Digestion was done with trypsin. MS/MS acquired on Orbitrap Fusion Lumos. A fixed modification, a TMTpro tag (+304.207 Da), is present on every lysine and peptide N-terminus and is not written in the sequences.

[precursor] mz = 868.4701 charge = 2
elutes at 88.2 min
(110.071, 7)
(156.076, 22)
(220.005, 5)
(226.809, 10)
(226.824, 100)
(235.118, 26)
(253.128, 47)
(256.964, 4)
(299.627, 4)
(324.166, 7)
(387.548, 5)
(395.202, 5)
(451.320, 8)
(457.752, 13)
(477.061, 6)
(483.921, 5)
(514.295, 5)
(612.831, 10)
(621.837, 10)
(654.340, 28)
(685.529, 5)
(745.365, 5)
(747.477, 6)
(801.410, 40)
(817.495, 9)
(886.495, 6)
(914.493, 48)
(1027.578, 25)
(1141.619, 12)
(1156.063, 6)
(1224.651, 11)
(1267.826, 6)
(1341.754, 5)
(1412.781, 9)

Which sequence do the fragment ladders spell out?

The precursor has m/z 868.4701 and charge 2+, which gives a neutral mass of 1734.926 Da.

y series from the C-terminal end, starting value H2O + H+ (19.018):
y1 156.076: +137.058 = H
y2 253.128: +97.052 = P
y3 324.166: +71.038 = A
y4 395.202: +71.036 = A
MH+ - last y ion: 1340.73 = an unresolved gap

b ions: N-terminus first, starting mass one proton (1.007):
b? 654.340: +653.333 = possibly W + Y, after taking off the terminal +304.21 (order not shown)
b? 801.410: +147.070 = F
b? 914.493: +113.083 = L/I
b? 1027.578: +113.085 = L/I
b? 1141.619: +114.041 = N
b? 1412.781: +271.162 = an unresolved gap
MH+ minus water minus the last b ion: 305.14 = an unresolved gap

Across the two ladders, b 1141.619 to the complement of y 395.202: 200.12 = possibly L/I + S, or T + V (order not shown)

Partial sequence: (653.333 Da)FLLN(200.12 Da)AAPH. Each L may be isoleucine.

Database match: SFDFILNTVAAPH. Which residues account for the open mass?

The gap of 653.333 is [TMTpro]-SFD, calculated 653.335.
The gap of 200.12 is TV, calculated 200.116.
Whole peptide: calculated 1734.927 Da, measured 1734.926.

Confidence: 99%
Interpreted peaks: 110.071 [H immonium], 156.076 [y1], 235.118 [y2-H2O], 253.128 [y2], 324.166 [y3], 395.202 [y4], 654.340 [b3], 801.410 [b4], 886.495 [a5], 914.493 [b5], 1027.578 [b6], 1141.619 [b7], 1224.651 [b8-H2O], 1412.781 [b10]